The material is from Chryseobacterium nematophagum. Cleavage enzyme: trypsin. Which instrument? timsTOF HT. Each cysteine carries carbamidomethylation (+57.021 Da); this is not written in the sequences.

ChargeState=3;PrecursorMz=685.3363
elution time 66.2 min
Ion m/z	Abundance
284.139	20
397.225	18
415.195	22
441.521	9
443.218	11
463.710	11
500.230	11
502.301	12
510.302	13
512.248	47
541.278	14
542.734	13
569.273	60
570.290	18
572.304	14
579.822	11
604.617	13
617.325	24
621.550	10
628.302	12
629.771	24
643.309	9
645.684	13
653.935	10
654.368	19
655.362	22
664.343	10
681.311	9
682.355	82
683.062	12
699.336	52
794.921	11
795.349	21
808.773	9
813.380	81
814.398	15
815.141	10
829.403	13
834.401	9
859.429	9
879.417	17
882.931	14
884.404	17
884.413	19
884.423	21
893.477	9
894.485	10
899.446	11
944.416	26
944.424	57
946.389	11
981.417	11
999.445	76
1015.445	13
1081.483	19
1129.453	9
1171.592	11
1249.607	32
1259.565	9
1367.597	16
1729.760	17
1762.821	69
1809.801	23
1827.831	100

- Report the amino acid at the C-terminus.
  Lysine, written K.

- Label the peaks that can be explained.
  570.290 [y4] | 699.336 [y5 +E] | 813.380 [y6 +N] | 884.413 [y7 +A] | 999.445 [y8 +D] | 500.230 [y8(2+)] | 1259.565 [y10 +LM[Oxidation]] | 1827.831 [y15] | 1129.453 [y9-NH3] | 397.225 [int. LPW] | 512.248 [int. PWID] | 569.273 [int. PWIDG] | 682.355 [int. PWIDGL]

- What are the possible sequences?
  LLPWIDGLM[Oxidation]DANEEFFK
Confidence: 0.99

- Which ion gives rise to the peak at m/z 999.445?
  m/z 999.445 is y8: the last 8 residues (DANEEFFK), charge 1+.

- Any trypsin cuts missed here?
  It has none.